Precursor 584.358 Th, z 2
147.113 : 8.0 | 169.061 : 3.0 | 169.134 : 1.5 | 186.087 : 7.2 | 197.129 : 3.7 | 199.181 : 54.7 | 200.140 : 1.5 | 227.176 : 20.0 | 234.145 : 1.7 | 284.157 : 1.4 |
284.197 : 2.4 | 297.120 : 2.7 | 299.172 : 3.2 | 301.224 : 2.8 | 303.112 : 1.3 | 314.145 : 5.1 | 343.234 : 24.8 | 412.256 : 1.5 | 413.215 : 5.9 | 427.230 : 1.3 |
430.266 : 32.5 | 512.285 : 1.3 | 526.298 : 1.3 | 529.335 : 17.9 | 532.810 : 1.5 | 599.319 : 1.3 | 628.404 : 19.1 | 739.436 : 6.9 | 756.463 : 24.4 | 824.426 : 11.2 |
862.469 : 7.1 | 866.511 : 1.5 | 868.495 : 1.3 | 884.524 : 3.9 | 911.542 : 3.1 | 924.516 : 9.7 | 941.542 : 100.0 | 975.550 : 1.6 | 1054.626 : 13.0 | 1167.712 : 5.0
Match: LLGQQVVSPVK
Reliability: almost certain
Monoisotopic mass: 1166.7023 Da
Intensity explained: 89%
Backbone bonds with an ion: 9 of 10
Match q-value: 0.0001
Organism: Mus musculus
Labelled peaks:
147.113,y1
343.234,y3
430.266,y4
529.335,y5
628.404,y6
756.463,y7
884.524,y8
941.542,y9
1054.626,y10
227.176,b2
284.197,b3
412.256,b4
739.436,y7-NH3
866.511,y8-H2O
924.516,y9-NH3
199.181,a2
1167.712,precursor
169.134,int PV-CO
186.087,int GQ
197.129,int PV
299.172,int LGQ
314.145,int GQQ
413.215,int GQQV
427.230,int LGQQ

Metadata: Organism of origin: Mus musculus. The sample: material: RNA pull-down eluate from differentiated neuronal cell lysate; extract: desthiobiotinylated RNA affinity purification. The proteins underwent trypsin digestion. Run on Q Exactive HF. The peak lists were processed by MaxQuant, which moves fragments of known charge to their 1+ m/z.